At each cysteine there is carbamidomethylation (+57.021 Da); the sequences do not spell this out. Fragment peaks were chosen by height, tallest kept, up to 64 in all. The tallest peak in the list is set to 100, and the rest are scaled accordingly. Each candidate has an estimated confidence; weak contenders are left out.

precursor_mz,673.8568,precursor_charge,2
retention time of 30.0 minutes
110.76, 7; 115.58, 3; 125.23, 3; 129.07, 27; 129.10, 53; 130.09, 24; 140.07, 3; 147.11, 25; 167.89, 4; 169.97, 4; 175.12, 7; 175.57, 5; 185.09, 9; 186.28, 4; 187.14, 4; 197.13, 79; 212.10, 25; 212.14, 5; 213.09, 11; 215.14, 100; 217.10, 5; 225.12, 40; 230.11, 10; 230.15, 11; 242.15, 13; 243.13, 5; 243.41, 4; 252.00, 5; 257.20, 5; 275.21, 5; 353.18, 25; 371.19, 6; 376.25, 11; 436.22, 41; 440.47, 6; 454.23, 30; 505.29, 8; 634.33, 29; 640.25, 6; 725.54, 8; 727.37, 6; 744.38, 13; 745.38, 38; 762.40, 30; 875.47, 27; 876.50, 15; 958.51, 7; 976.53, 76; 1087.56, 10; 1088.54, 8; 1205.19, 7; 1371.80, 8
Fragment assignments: y1 +K at 147.11, y2 +K at 275.21, y3 +T at 376.25, y4 +E at 505.29, y5 +E at 634.33, y6 +Q at 762.40, y7 +L at 875.47, y8 +T at 976.53, b2 +EI at 243.13, b3 +Q at 371.19, y1-H2O at 129.10, y1-NH3 at 130.09, y2-H2O at 257.20, y6-H2O at 744.38, y6-NH3 at 745.38, y8-H2O at 958.51, y9-NH3 at 1087.56, b2-H2O at 225.12, b3-H2O at 353.18, b4-H2O at 454.23, a2 at 215.14, int(QT-H2O) at 212.10, int(TK-H2O) at 212.14, int(QT) at 230.11, int(TK) at 230.15, int(IQ) at 242.15
Putative peptide: EIQTLQEETKK
Conf.: 0.99
Not ruled out: none close
PTMs: none
Chemical formula: C57H99N15O22
Cleavages seen: 9 of 10
Protein match: Coiled-coil domain-containing protein 121 (CCDC121, Q6ZUS5)
Position in protein: 120-130
Species: Homo sapiens
Precursor neutral mass: 1345.699 Da
Stretches of unproven order: E1-I2

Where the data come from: The sample under study is from Homo sapiens. The proteins underwent trypsin digestion. Fragmented by HCD.